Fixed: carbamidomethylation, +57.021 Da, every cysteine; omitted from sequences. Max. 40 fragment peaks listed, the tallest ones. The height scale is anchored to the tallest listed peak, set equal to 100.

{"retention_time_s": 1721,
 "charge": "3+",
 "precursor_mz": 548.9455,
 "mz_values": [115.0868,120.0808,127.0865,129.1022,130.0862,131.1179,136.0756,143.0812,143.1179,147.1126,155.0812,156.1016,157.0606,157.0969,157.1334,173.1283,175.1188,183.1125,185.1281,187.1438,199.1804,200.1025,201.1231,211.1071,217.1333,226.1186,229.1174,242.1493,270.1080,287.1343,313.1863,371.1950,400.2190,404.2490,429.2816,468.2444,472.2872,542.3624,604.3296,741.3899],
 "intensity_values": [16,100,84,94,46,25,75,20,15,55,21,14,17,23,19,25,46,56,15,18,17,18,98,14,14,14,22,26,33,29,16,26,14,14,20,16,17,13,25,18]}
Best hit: EVLQAAEYHAESGLK (probable, 90%)
PTMs: none
Monoisotopic mass: 1643.8155 Da
Mass error: -0.5 ppm
Bond coverage: 5 of 14
Measured neutral mass: 1643.815 Da
Identified fragments: {"201.12": "a2", "129.10": "y1-H2O", "136.08": "imm(Y)", "147.11": "y1", "130.09": "y1-NH3", "371.20": "y7++", "604.33": "y6", "229.12": "b2", "313.19": "int. LQA", "211.11": "b2-H2O", "404.25": "y4"}

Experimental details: Proteolysis was carried out with trypsin. Fragmentation used: HCD.